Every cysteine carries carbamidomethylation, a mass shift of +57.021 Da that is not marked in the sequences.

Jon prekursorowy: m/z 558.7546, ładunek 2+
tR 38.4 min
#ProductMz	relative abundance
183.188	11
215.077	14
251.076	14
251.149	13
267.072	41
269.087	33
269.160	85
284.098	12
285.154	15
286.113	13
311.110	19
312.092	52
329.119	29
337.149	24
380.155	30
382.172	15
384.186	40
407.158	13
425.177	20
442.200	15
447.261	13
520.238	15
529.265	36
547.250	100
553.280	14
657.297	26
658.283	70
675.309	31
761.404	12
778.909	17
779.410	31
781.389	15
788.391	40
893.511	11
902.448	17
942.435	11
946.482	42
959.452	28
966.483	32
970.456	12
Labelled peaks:
* 269.160 = y2
* 384.186 = y3
* 547.250 = y4
* 675.309 = y5
* 788.391 = y6
* 959.452 = y8
* 215.077 = b2
* 329.119 = b3
* 442.200 = b4
* 251.149 = y2-H2O
* 657.297 = y5-H2O
* 658.283 = y5-NH3
* 942.435 = y8-NH3
* 311.110 = b3-H2O
* 312.092 = b3-NH3
* 425.177 = b4-NH3
* 285.154 = int(GNL)
* 407.158 = int(QYD)
* 520.238 = int(LQYD)
Peptide: [+43.0058]-NGNLQYDLH [99%]
Mods: carbamylation on the N-terminus
Calculated monoisotopic mass: 1115.4996 Da
Error: -4.4 ppm
Explained intensity: 59%
Backbone bonds with an ion: 7 of 8
From protein: Gelsolin (GSN, P06396)
Species: Homo sapiens

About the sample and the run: Biological source: Homo sapiens. The sample: strain: BT-474; material: cultured breast cancer cells; extract: full proteome, hydrophilic strong anion exchange fractionation; fraction: 16. The spectra were recorded with HCD fragmentation.